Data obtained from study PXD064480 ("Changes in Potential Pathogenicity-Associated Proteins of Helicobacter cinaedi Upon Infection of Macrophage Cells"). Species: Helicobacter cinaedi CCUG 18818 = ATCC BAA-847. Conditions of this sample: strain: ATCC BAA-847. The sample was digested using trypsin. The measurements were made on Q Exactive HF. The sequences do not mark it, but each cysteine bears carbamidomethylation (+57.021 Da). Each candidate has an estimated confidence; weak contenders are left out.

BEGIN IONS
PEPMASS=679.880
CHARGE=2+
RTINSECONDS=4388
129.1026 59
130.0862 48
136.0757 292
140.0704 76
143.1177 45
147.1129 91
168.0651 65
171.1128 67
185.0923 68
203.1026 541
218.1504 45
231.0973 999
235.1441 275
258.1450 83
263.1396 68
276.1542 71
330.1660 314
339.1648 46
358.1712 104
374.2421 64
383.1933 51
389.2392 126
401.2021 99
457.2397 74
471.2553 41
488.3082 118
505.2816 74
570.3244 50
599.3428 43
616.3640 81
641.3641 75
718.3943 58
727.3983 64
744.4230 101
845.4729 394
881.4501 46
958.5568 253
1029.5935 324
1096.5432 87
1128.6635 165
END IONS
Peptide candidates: {"TEVALTQQVLEK": "99%"}
Mods: none | Molecular formula: C59H103N15O21 | Share of listed intensity explained: 76% | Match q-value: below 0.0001 | Organism: Helicobacter cinaedi | Stretches of unproven order: T1-E2
Assigned peaks: {"y1-H2O": 129.1026, "y1-NH3": 130.0862, "int(VA-CO)": 143.1177, "y1": 147.1129, "int(VA)": 171.1128, "a2": 203.1026, "b2": 231.0973, "y2-H2O": 258.1450, "y2": 276.1542, "b3": 330.1660, "int(TQQ)": 358.1712, "b4-H2O": 383.1933, "y3": 389.2392, "b4": 401.2021, "int(TQQV)": 457.2397, "int(LTQQ)": 471.2553, "y4": 488.3082, "y5-NH3": 599.3428, "y5": 616.3640, "y6-NH3": 727.3983, "y6": 744.4230, "y7": 845.4729, "y8": 958.5568, "y9": 1029.5935, "y10": 1128.6635}